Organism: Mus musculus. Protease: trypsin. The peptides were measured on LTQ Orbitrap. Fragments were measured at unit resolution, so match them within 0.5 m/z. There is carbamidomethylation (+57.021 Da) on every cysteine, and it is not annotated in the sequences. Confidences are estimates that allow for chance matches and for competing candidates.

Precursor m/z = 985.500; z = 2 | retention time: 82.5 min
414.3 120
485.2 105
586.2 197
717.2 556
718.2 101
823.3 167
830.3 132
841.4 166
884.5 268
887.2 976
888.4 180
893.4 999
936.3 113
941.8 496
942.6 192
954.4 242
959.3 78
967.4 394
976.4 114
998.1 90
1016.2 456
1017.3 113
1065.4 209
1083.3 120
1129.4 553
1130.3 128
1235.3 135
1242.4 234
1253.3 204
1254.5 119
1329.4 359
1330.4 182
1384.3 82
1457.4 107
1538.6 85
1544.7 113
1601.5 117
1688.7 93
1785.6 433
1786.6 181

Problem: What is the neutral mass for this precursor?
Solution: A neutral mass of 1968.985 Da follows from (m/z − 1.00728) × 2.

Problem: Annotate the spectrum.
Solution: 414.3 y4, 485.2 y5 +A, 586.2 y6 +T, 717.2 y7 +M, 830.3 y8 +I, 887.2 y9 +G, 1016.2 y10 +E, 1129.4 y11 +L, 1242.4 y12 +L, 1329.4 y13 +S, 1457.4 y14 +Q, 1544.7 y15 +S, 1601.5 y16 +G, 1688.7 y17 +S, 1785.6 y18 +P, 893.4 y18^2, 941.8 y19^2 +P, 841.4 b9, 954.4 b10 +L, 1083.3 b11 +E, 1253.3 b13 +GI, 1384.3 b14 +M, 884.5 y18-H2O^2, 823.3 b9-H2O, 936.3 b10-H2O, 1065.4 b11-H2O, 1235.3 b13-H2O, 1538.6 b16-H2O, 976.4 prec-H2O^2, 718.2 y7 isotope, 888.4 y9 isotope, 1017.3 y10 isotope, 1130.3 y11 isotope, 1254.5 b13 isotope, 1330.4 y13 isotope, 1786.6 y18 isotope

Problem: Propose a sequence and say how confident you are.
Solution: SPPSGSQSLLEGIMTASSSK[+6.0201]
ID confidence: 99%

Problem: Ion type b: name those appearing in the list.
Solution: b9, b10, b11, b13 and b14.

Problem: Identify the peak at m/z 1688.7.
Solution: Assignment for m/z 1688.7: y17, i.e. the last 17 residues (SGSQSLLEGIMTASSSK), charge 1+.

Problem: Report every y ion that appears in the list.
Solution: y4, y5, y6, y7, y8, y9, y10, y11, y12, y13, y14, y15, y16, y17, y18 and y19.

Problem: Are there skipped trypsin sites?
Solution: Missed cleavages: none.